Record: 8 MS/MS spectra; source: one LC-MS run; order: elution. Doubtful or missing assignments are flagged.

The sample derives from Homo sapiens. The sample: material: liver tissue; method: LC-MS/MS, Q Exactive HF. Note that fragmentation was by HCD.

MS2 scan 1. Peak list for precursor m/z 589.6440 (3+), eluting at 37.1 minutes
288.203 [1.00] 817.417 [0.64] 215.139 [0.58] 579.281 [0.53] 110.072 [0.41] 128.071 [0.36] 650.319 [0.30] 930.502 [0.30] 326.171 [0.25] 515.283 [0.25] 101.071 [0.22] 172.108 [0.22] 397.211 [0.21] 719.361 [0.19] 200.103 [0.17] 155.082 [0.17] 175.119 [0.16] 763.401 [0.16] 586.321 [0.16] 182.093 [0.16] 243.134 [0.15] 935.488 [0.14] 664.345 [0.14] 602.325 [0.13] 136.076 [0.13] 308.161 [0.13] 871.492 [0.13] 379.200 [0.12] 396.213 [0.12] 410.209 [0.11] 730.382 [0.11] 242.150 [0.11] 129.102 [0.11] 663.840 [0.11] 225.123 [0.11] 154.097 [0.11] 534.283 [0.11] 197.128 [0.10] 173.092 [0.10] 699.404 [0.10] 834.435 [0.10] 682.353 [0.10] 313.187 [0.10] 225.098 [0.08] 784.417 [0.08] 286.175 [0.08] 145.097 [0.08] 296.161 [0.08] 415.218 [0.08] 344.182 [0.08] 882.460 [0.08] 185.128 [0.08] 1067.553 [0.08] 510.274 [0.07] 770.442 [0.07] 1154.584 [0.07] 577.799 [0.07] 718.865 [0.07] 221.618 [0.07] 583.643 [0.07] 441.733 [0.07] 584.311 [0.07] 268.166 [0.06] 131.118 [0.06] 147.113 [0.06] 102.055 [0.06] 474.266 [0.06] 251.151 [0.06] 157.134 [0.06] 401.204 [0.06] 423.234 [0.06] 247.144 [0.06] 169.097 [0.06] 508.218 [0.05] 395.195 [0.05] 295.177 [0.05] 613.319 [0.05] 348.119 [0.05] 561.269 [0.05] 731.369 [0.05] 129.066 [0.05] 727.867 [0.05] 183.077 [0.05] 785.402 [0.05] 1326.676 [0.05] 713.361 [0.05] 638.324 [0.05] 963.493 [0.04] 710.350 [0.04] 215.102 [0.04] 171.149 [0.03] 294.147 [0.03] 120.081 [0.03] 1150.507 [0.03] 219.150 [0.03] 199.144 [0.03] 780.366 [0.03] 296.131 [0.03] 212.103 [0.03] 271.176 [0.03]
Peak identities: y1 +R at 175.119, y2 +L at 288.203, y4 +AD at 474.266, y5 +Q at 602.325, y6 +Q at 730.382, y7 +S at 817.417, y8 +L at 930.502, y9 +H at 1067.553, y9²⁺ at 534.283, y10 +S at 1154.584, y10²⁺ at 577.799, y12 +TA at 1326.676, y12²⁺ at 663.840, y13²⁺ +Q at 727.867, y14²⁺ +L at 784.417, b2 +QA at 200.103, b3 +L at 313.187, y2-NH3 at 271.176, y5-H2O at 584.311, y6-NH3 at 713.361, y13-H2O²⁺ at 718.865, y13-NH3²⁺ at 719.361, b2-H2O at 182.093, b2-NH3 at 183.077, b3-H2O at 295.177, b3-NH3 at 296.161, b4-H2O at 423.234, b7-H2O at 682.353, b8-H2O²⁺ at 410.209, b12-H2O²⁺ at 638.324, a1 at 101.071, a2 at 172.108, precursor-H2O³⁺ at 583.643, internal-TA-CO at 145.097, internal-TA-H2O at 155.082, internal-AL-CO at 157.134, internal-TA at 173.092, internal-AL at 185.128, internal-SH at 225.098, internal-LQ at 242.150, internal-HL at 251.151, imm. H at 110.072, y12²⁺+i at 664.345
Interpretation: QALQTASHLSQQADLR [0.99]
Intensity explained: 50%
Observed mass: 1765.910 Da
Order taken from the database: Q1-A2, T5-A6, A13-D14

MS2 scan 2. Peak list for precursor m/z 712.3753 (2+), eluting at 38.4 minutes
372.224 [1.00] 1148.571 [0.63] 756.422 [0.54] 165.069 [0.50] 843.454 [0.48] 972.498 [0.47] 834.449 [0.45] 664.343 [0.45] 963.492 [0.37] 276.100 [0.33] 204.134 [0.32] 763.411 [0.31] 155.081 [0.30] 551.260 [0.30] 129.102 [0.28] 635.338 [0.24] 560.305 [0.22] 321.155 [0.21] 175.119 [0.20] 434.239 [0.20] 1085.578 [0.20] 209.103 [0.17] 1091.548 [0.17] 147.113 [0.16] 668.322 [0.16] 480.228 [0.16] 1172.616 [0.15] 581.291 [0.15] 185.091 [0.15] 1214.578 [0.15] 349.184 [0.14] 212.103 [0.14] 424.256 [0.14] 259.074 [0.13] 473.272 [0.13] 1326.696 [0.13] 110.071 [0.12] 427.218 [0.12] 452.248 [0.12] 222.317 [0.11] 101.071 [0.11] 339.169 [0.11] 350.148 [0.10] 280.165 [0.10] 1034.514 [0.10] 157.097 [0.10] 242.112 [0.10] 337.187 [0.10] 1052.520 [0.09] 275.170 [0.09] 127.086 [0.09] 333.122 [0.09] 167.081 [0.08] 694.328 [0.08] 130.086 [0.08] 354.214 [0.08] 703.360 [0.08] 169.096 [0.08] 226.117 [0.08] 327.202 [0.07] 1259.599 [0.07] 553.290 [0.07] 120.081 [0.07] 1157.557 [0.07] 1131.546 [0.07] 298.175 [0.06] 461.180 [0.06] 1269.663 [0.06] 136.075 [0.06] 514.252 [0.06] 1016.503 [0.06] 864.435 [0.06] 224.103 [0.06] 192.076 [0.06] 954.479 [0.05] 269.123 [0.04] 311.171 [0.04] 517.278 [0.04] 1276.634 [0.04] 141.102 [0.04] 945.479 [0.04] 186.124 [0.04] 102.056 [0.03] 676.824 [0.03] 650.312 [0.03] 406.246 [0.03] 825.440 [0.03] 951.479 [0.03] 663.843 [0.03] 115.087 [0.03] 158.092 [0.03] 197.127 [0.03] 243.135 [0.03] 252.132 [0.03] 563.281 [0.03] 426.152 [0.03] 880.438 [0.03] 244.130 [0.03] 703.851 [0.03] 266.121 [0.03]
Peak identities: y1 +K at 147.113, y2 +G at 204.134, y3 +A at 275.170, y4 +P at 372.224, y5 +T at 473.272, y6 +S at 560.305, y8 +PV at 756.422, y9 +S at 843.454, y10 +E at 972.498, y11 +L at 1085.578, y12 +S at 1172.616, y13 +P at 1269.663, y13²⁺ at 635.338, y14 +G at 1326.696, y14²⁺ at 663.843, b2 +PG at 155.081, b3 +P at 252.132, b4 +S at 339.169, b5 +L at 452.248, b6 +E at 581.291, b7 +S at 668.322, b9 +PV at 864.435, b10 +S at 951.479, b11 +T at 1052.520, y1-H2O at 129.102, y1-NH3 at 130.086, y2-H2O at 186.124, y4-H2O at 354.214, y9-H2O at 825.440, y10-H2O at 954.479, b4-H2O at 321.155, b5-H2O at 434.239, b6-H2O at 563.281, b7-H2O at 650.312, b11-H2O at 1034.514, b12-H2O at 1131.546, a2 at 127.086, a4 at 311.171, a5 at 424.256, precursor-H2O²⁺ at 703.360, precursor-NH3²⁺ at 703.851, internal-PA-CO at 141.102, internal-PS-CO at 157.097, internal-PS-H2O at 167.081, internal-PA at 169.096, internal-PS at 185.091, internal-PV at 197.127, internal-GPS-H2O at 224.103, internal-PAG at 226.117, internal-GPS at 242.112, internal-LE at 243.135, internal-PSL-H2O at 280.165, internal-PSL at 298.175, internal-PSLE at 427.218, internal-PSLES at 514.252, imm. E at 102.056
Interpretation: PGPSLESPVSTPAGK [0.99]
Intensity explained: 56%
Observed mass: 1422.736 Da
Order taken from the database: P8-V9

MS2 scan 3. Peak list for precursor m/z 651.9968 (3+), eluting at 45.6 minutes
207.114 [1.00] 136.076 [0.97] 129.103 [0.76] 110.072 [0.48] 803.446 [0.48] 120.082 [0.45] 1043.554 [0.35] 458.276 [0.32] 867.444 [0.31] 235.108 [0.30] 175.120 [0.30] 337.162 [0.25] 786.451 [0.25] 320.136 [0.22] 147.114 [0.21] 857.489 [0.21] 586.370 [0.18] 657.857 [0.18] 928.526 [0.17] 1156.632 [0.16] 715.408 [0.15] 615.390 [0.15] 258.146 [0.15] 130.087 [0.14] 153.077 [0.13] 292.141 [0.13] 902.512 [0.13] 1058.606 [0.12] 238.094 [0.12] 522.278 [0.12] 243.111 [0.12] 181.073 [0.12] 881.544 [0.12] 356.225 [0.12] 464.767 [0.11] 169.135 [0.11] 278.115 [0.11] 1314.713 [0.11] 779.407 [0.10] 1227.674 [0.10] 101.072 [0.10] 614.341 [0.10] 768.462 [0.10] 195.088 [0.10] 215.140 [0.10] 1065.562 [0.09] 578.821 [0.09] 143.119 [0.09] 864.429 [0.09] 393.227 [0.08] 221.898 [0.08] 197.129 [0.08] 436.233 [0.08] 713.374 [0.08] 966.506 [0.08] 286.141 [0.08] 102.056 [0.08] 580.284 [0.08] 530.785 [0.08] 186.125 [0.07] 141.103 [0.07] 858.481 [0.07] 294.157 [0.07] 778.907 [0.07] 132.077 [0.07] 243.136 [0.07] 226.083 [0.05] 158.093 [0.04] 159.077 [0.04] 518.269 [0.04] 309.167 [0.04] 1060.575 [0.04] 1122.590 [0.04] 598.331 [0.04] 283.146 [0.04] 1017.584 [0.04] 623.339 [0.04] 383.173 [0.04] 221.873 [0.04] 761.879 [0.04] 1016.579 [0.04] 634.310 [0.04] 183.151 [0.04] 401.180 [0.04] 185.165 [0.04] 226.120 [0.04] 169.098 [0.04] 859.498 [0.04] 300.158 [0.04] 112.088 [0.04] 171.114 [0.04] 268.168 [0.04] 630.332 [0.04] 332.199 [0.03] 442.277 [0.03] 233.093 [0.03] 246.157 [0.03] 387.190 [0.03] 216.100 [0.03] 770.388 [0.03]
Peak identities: y1 +R at 175.120, y4 +PSV at 458.276, y5 +K at 586.370, y6 +E at 715.408, y7 +A at 786.451, y8 +A at 857.489, y9 +A at 928.526, y9²⁺ at 464.767, y10 +D at 1043.554, y10²⁺ at 522.278, y11 +I at 1156.632, y11²⁺ at 578.821, y12 +A at 1227.674, y12²⁺ at 614.341, y13 +S at 1314.713, y13²⁺ at 657.857, y15²⁺ +NQ at 778.907, b2 +SF at 235.108, y1-NH3 at 158.093, y14-NH3²⁺ at 713.374, y15-NH3²⁺ at 770.388, a2 at 207.114, internal-SA at 159.077, internal-QS at 216.100, internal-NQ at 243.111, internal-EK at 258.146, internal-YN at 278.115, internal-AID at 300.158, internal-SAID at 387.190, internal-NQSA at 401.180, imm. Q at 101.072, imm. E at 102.056, imm. R-NH3 at 112.088, imm. F at 120.082, imm. Y at 136.076, y15²⁺+i at 779.407
Interpretation: SFYNQSAIDAAAEKPSVR [0.99]
Intensity explained: 50%
Observed mass: 1952.969 Da
Order taken from the database: S1-F2, N4-Q5, P15-V17

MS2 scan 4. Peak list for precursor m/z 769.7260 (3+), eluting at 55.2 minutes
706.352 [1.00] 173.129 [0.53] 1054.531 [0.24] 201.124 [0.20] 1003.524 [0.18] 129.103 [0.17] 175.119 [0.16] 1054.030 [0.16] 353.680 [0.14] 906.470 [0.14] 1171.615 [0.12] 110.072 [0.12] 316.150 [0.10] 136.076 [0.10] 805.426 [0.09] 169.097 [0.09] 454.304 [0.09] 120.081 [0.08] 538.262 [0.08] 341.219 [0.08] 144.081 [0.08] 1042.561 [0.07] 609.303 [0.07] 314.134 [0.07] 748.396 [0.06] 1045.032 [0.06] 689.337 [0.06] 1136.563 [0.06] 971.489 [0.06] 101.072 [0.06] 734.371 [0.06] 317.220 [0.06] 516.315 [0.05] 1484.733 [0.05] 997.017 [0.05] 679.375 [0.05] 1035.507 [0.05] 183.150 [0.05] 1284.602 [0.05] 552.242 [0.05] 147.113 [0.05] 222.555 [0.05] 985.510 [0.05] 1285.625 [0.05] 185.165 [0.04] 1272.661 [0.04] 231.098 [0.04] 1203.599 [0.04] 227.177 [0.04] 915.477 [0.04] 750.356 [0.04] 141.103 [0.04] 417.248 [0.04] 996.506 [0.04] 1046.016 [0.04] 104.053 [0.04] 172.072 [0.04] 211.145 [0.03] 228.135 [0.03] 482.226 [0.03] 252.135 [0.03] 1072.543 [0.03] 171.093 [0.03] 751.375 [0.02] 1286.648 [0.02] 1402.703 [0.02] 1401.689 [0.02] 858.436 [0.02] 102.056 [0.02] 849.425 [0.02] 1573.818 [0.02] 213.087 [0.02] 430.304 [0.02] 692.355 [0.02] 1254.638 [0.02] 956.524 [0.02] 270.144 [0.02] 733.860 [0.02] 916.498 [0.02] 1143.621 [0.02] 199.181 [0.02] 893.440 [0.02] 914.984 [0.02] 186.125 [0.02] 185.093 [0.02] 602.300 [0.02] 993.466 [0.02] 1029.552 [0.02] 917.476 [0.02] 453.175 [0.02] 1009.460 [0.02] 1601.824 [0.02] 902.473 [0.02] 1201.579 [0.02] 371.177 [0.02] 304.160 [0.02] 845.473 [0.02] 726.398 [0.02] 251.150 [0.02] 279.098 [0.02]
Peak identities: y1 +R at 175.119, y2 +E at 304.160, y4 +FS at 538.262, y5 +A at 609.303, y6 +P at 706.352, y6²⁺ at 353.680, y7 +V at 805.426, y8 +T at 906.470, y9 +E at 1035.507, y10 +T at 1136.563, y16²⁺ at 858.436, y17²⁺ +I at 914.984, y18²⁺ +Y at 996.506, y19²⁺ +D at 1054.030, b2 +TV at 201.124, b3 +D at 316.150, b6 +YIR at 748.396, b8 +PA at 916.498, b9 +S at 1003.524, b11 +PA at 1171.615, b12 +T at 1272.661, b13 +E at 1401.689, b15 +TV at 1601.824, y6-NH3 at 689.337, y12-H2O at 1286.648, y16-H2O²⁺ at 849.425, y19-H2O²⁺ at 1045.032, b9-H2O at 985.510, b12-H2O at 1254.638, b13-H2O²⁺ at 692.355, b14-H2O at 1484.733, a2 at 173.129, a11 at 1143.621, a15 at 1573.818, internal-PA-CO at 141.103, internal-PA at 169.097, internal-SP at 185.093, internal-TE-H2O at 213.087, internal-TE at 231.098, internal-PAT-H2O at 252.135, internal-PAT at 270.144, internal-DY at 279.098, imm. E at 102.056, imm. F at 120.081, imm. Y at 136.076, y19²⁺+i at 1054.531, b13+i at 1402.703
Interpretation: TVDYIRPASPATETVPAFSER [0.99]
Intensity explained: 67%
Observed mass: 2306.156 Da
Order taken from the database: T1-V2, P7-A8, P10-A11, F18-S19

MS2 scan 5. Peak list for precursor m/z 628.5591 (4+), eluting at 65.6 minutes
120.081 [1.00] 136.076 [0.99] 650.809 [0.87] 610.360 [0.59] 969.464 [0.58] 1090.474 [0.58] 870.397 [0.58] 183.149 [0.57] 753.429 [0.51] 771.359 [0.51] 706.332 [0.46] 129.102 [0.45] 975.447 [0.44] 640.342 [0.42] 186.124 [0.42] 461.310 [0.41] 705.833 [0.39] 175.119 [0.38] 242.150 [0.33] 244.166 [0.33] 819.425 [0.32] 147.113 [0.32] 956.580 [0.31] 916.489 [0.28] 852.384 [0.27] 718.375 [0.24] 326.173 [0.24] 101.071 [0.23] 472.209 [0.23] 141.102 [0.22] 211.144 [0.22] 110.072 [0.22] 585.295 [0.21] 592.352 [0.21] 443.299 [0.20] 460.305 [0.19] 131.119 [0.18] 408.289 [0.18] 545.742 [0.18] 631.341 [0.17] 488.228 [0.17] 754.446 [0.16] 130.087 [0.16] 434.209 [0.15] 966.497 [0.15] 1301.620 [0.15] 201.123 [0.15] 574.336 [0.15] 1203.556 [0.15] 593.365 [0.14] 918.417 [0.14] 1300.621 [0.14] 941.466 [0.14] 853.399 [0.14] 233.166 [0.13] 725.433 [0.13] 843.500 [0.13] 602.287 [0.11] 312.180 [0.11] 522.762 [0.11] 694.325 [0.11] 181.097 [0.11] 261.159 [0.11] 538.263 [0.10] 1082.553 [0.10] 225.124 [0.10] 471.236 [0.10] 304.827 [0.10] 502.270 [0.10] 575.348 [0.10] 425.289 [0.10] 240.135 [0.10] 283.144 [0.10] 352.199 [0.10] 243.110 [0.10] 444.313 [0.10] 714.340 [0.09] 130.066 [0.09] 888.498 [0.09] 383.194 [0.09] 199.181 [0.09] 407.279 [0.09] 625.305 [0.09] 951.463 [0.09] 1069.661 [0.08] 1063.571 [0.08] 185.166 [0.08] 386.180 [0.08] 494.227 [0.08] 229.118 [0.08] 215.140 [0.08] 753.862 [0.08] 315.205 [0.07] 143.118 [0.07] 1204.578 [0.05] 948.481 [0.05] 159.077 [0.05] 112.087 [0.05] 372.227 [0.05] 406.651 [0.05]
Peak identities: y1 +R at 175.119, y2 +H at 312.180, y3 +C[+57.0215] at 472.209, y4 +L at 585.295, y5 +E at 714.340, y6 +G at 771.359, y6²⁺ at 386.180, y7 +F at 918.417, y8 +G at 975.447, y8²⁺ at 488.228, y9 +D at 1090.474, y9²⁺ at 545.742, y10 +L at 1203.556, y10²⁺ at 602.287, y11 +P at 1300.621, y11²⁺ at 650.809, y11³⁺ at 434.209, b2 +LT at 215.140, b3 +H at 352.199, b5 +GE at 538.263, b9 at 870.397, b10 +V at 969.464, b11 +L at 1082.553, y12-H2O²⁺ at 705.833, y12-NH3²⁺ at 706.332, b7-H2O at 694.325, b9-H2O at 852.384, b10-H2O at 951.463, a10 at 941.466, internal-TG at 159.077, internal-PL-CO at 183.149, internal-LD-CO at 201.123, internal-PL at 211.144, internal-LD at 229.118, internal-LQ at 242.150, internal-PLD at 326.173, internal-PLDG at 383.194, imm. Q at 101.071, imm. H at 110.072, imm. R-NH3 at 112.087, imm. F at 120.081, y11+i at 1301.620
Interpretation: LTHGESSTGVLQPLDGFGELC[+57.0215]HR selected as M+1 [0.90]
Intensity explained: 50%
Observed mass: 2510.207 Da (M+1 peak)
Order taken from the database: L1-T2, G4-E5, S6-G9

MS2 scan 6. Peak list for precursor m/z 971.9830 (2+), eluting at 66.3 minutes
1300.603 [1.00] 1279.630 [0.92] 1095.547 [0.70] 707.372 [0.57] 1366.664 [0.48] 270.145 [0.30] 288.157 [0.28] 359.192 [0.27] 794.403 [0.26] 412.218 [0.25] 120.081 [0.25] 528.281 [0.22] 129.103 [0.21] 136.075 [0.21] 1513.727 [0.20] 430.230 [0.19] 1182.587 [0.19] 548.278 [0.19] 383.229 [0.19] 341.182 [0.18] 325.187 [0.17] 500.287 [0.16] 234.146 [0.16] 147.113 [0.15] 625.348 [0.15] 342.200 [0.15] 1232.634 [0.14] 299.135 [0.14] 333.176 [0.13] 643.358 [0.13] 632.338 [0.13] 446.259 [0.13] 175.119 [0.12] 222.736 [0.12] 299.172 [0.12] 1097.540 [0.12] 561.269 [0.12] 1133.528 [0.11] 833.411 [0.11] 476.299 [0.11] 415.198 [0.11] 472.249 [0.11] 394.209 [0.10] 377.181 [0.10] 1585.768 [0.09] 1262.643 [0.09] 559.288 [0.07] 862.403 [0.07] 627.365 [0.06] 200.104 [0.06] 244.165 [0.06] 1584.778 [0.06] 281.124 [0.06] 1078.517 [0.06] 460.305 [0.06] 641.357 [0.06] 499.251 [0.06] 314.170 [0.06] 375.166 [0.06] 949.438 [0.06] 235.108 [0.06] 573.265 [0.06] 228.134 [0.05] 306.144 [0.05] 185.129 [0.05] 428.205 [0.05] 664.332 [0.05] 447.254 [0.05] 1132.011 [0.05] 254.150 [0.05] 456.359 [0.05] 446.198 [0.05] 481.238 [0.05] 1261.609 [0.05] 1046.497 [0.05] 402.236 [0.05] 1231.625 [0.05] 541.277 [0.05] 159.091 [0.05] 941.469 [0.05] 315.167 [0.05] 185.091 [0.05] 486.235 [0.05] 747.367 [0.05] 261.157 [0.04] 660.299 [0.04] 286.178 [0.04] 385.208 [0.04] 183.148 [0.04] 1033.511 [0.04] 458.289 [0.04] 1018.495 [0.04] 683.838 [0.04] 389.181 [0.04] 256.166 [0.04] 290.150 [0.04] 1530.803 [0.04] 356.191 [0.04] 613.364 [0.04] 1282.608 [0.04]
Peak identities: y1 +K at 147.113, y2 +S at 234.146, y4 +NV at 447.254, y6 +PY at 707.372, y7 +S at 794.403, y8 +F at 941.469, y10 +PG at 1095.547, y10²⁺ at 548.278, y11 +S at 1182.587, y12 +P at 1279.630, y13 +S at 1366.664, y13²⁺ at 683.838, y14 +F at 1513.727, y15 +A at 1584.778, b3 +SSI at 288.157, b4 +A at 359.192, b5 +A at 430.230, b7 +FS at 664.332, y1-H2O at 129.103, y10-NH3 at 1078.517, y12-H2O at 1261.609, b3-H2O at 270.145, b4-H2O at 341.182, b5-H2O at 412.218, b6-H2O at 559.288, a5 at 402.236, internal-SP at 185.091, internal-IA at 185.129, internal-FS at 235.108, internal-IAA at 256.166, internal-AAF at 290.150, internal-AFS at 306.144, internal-PYN at 375.166, internal-YNV at 377.181, internal-SPGF at 389.181, internal-PSPGF at 486.235, internal-PYNVS at 561.269, internal-PSPGFS at 573.265, imm. F at 120.081, imm. Y at 136.075, y15+i at 1585.768
Interpretation: SSIAAFSPSPGFSPYNVSK [0.99]
Intensity explained: 55%
Observed mass: 1941.951 Da
Order taken from the database: S1-I3, P10-G11, P14-Y15, N16-V17

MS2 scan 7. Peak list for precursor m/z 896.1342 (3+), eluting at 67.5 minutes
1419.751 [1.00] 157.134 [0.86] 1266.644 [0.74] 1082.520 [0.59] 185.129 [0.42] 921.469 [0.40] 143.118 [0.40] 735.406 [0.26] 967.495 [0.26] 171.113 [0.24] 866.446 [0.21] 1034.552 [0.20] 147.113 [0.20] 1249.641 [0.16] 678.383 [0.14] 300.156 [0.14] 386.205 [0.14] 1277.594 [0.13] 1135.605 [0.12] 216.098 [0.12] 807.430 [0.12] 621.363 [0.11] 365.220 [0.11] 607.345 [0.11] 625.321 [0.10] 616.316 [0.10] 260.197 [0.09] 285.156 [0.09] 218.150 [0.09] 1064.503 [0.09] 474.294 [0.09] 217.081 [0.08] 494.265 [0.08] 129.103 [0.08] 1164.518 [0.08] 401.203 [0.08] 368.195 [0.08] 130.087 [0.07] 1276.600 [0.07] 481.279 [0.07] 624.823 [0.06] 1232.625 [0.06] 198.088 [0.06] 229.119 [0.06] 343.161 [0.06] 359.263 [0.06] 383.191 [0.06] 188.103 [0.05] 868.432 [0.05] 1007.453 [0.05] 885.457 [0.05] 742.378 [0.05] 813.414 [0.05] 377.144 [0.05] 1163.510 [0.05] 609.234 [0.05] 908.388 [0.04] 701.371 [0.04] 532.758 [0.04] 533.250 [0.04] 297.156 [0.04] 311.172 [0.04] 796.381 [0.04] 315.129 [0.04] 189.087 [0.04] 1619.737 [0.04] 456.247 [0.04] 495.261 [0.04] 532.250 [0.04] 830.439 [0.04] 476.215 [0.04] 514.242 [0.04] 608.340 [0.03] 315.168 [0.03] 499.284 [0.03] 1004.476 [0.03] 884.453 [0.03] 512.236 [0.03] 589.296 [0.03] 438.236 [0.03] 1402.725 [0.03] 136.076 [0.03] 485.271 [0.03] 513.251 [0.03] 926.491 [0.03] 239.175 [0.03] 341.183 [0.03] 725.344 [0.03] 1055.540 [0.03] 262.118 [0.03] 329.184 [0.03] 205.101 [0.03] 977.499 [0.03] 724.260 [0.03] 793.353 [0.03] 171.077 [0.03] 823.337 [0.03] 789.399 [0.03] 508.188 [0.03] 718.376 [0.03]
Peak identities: y1 +K at 147.113, y2 +A at 218.150, y3 +F at 365.220, y4 +E at 494.265, y5 +L at 607.345, y6 +A at 678.383, y7 +E at 807.430, y8 +N at 921.469, y9 +L at 1034.552, y10 +T at 1135.605, y11 +N at 1249.641, y11²⁺ at 625.321, y13 +AV at 1419.751, y1-H2O at 129.103, y1-NH3 at 130.087, y11-NH3 at 1232.625, y11-H2O²⁺ at 616.316, y13-NH3 at 1402.725, y13-H2O²⁺ at 701.371, a2 at 217.081, internal-AVN at 285.156, internal-VNT-H2O at 297.156, internal-VAQ[+0.9840] at 300.156, internal-NTL-H2O at 311.172, internal-NEA at 315.129, internal-VNT at 315.168, internal-NTL at 329.184, internal-AVNT at 386.205
Interpretation: DELKVAQ[+0.9840]APWKAVNTLNEALEFAK [0.60] or DELKVAQAPWKAVNTLNEALEFAK selected as M+1 [0.30]
Observed mass: 2685.381 Da

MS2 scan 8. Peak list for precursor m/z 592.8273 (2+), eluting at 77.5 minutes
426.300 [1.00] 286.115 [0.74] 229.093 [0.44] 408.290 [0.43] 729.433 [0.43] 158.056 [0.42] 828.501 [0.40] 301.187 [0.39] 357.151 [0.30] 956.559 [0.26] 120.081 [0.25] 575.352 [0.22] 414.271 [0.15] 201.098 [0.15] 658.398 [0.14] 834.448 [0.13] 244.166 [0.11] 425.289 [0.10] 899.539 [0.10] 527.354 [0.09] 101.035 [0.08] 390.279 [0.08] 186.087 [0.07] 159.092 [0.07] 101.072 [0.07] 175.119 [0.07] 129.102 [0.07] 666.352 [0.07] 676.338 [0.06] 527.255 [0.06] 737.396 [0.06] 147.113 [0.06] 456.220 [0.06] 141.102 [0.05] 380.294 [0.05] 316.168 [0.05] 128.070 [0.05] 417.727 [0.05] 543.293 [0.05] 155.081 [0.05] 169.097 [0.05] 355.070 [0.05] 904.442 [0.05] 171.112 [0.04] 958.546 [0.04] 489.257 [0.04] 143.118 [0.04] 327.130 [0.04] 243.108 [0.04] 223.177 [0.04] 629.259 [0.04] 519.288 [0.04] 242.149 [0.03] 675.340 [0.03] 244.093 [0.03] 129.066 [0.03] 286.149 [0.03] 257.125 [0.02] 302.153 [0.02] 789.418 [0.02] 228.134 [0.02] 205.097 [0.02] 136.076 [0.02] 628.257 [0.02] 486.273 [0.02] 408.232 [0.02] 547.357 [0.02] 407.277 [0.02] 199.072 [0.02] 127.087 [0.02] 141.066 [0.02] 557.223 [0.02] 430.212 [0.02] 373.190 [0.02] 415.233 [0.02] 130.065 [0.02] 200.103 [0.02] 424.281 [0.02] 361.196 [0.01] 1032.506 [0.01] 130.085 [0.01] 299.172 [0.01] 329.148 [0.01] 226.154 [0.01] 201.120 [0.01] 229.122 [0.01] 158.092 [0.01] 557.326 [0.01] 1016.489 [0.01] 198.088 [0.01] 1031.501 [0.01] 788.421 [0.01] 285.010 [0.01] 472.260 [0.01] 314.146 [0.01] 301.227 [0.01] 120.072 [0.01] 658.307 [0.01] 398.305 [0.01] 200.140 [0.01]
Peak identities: y1 +K at 147.113, y2 +P at 244.166, y3 +G at 301.187, y4 +I at 414.271, y5 +L at 527.354, y6 +M at 658.398, y7 +A at 729.433, y8 +V at 828.501, y9 +A at 899.539, y10 +G at 956.559, b1 +[+43.0058]-G at 101.035, b2 +G at 158.056, b3 +A at 229.093, b4 +G at 286.115, b5 +A at 357.151, b6 +V at 456.220, b7 +A at 527.255, y1-H2O at 129.102, y1-NH3 at 130.085, y2-H2O at 226.154, a3 at 201.098, internal-GA-CO at 101.072, internal-GP-CO at 127.087, internal-GA at 129.066, internal-AV-CO at 143.118, internal-GP at 155.081, internal-AV at 171.112, internal-GAG at 186.087, internal-AGA at 200.103, internal-GAV at 228.134, internal-AVA at 242.149, internal-GAGA at 257.125, internal-AGAV at 299.172, internal-VAM at 302.153, internal-AML at 316.168, internal-AVAM at 373.190
Interpretation: [+43.0058]-GGAGAVAMLIGPK [0.99]
Intensity explained: 57%
Observed mass: 1183.640 Da
Order taken from the database: none